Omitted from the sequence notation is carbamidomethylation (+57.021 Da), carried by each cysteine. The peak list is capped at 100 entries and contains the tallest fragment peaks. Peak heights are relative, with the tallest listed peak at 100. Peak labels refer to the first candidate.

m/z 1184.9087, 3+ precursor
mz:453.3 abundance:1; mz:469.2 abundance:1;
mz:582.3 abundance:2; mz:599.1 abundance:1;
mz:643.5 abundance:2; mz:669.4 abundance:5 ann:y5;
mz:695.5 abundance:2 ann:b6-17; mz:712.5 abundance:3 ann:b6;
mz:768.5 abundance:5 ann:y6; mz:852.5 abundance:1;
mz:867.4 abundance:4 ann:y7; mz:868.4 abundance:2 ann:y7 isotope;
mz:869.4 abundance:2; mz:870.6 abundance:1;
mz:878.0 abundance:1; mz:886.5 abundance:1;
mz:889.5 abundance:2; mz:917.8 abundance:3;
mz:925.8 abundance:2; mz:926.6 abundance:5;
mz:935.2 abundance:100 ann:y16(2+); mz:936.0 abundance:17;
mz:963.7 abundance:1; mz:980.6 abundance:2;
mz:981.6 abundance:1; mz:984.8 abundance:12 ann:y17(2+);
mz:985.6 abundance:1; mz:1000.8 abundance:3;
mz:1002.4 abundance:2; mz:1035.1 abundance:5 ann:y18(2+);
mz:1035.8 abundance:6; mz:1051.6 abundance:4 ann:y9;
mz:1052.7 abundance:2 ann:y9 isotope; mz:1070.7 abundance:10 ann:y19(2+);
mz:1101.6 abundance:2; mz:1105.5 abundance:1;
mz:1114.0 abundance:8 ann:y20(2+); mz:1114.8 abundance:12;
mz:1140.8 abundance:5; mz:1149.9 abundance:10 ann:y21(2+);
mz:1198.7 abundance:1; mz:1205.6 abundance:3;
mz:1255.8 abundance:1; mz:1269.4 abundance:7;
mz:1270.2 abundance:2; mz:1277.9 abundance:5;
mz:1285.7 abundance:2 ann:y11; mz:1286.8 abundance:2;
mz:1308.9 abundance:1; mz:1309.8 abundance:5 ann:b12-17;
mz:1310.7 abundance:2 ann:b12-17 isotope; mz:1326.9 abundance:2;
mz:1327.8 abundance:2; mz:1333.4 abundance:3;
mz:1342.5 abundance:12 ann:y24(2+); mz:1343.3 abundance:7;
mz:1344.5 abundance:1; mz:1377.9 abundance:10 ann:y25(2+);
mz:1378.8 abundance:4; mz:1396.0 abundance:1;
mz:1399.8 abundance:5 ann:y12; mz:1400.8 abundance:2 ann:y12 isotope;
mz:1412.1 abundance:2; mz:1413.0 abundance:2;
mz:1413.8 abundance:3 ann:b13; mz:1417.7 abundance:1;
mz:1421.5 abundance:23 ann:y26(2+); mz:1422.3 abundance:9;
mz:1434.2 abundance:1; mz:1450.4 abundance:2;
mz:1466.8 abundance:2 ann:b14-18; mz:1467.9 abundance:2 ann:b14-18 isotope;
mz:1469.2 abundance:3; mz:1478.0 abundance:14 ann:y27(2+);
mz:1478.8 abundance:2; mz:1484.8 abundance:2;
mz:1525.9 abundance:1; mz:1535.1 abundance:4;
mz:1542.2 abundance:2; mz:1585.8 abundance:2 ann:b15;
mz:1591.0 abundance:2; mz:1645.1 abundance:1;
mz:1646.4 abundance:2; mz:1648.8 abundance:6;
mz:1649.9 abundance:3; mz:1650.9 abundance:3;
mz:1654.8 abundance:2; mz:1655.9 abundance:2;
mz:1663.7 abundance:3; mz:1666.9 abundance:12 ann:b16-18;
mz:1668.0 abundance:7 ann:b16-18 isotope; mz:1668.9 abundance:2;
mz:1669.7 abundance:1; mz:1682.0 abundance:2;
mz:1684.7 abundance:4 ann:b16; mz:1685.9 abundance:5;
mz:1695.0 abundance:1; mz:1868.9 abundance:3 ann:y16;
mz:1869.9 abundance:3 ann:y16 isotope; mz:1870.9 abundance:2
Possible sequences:
#1 QVEEILSAEQQASATVPQEDNPHAIVVTDYDR (confidence 99%)
Precursor error: +0.8 ppm; Intensity explained: 60%; Bond coverage: 16 of 31; Source protein: RESC1/2 CYTH-like domain-containing protein (28H13.250, Q586X1); Organism: Trypanosoma brucei; Measured neutral mass: 3551.704 Da

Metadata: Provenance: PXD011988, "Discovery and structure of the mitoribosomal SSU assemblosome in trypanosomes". Organism of origin: Trypanosoma brucei brucei TREU927. Sample details: strain: TREU927; material: affinity-purified mitoribosomal small subunit assembly intermediate. Peptides were produced with trypsin as the protease. The measurements were made on LTQ Orbitrap Elite. Fragments were measured at unit resolution, so match them within 0.5 m/z.